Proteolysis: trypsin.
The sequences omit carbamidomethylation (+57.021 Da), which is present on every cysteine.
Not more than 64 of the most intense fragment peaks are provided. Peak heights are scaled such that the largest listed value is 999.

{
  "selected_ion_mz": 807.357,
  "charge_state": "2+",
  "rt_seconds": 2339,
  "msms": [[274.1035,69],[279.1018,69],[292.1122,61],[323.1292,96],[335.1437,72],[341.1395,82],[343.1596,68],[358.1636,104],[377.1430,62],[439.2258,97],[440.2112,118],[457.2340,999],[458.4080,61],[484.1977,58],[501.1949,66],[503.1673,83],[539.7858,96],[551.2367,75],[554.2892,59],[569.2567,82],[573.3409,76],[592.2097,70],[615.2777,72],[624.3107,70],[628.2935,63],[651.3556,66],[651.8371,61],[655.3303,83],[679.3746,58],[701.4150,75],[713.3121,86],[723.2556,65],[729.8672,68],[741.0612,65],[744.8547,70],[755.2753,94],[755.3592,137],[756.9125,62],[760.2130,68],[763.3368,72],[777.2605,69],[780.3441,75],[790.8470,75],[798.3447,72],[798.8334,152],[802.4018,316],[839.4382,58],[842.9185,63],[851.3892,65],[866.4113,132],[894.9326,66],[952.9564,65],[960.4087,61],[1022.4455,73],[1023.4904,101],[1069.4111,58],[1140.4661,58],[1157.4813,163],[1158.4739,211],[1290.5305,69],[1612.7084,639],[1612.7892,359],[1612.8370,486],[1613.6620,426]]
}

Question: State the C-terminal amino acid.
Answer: That is alanine (A).

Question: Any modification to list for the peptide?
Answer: The answer is no.

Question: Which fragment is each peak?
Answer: y3 +SDA (292.1122), y6 +DAN (592.2097), y7 +Y (755.2753), y11 (1157.4813), b3 +DNK (358.1636), b4 +V (457.2340), b5 +P (554.2892), b6 +T (655.3303), b7 +F (802.4018), b10++ +GYD (569.2567), y3-H2O (274.1035), y11-NH3 (1140.4661), b3-NH3 (341.1395), b4-H2O (439.2258), b4-NH3 (440.2112), parent-H2O++ (798.3447), parent-NH3++ (798.8334)

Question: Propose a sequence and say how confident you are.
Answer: DNKVPTFGYDANSDA, very strong, 99%

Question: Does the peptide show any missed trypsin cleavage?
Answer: Cleavage did not occur after K3; the total is 1.

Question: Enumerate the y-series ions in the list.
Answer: y3, y6, y7 and y11.

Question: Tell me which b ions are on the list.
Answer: b3, b4, b5, b6, b7 and b10.

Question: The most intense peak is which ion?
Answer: m/z 457.2340 is labelled b4, which refers to the first 4 residues (DNKV), charge 1+.